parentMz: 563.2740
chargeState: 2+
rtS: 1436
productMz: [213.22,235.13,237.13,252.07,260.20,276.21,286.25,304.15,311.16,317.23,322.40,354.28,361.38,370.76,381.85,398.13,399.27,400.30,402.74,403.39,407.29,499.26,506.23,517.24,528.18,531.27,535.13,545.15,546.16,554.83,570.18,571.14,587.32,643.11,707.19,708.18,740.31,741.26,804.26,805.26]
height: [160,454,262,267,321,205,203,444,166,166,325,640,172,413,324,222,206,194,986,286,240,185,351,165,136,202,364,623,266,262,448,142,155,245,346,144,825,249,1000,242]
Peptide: GTYPHYM[+15.9949]LK, 99%
Elemental formula: C52H76N12O14S
Precursor error: +0.9 ppm
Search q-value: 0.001
Taxon: Bacillus subtilis
Observed mass: 1124.533 Da
Residues the ladder does not order: T2-Y3, L8-K9
Peak annotations: y2+ (260.20) | y3+ (407.29) | y4+ (570.18) | y5+ (707.19) | y5++ (354.28) | y6+ (804.26) | y6++ (402.74) | y8++ (535.13) | b3-H2O+ (304.15) | y4+ 13C (571.14) | y5+ 13C (708.18) | y6+ 13C (805.26)

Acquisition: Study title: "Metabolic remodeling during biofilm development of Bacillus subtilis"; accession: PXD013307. The analysed material came from Bacillus subtilis subsp. subtilis NCIB 3610 = ATCC 6051 = DSM 10. Conditions of this sample: strain: NCIB 3610; material: pellicle biofilm cells; time: 28 h. Proteolysis: trypsin. The spectra were recorded with HCD fragmentation. Fragments were measured at unit resolution, so match them within 0.5 m/z.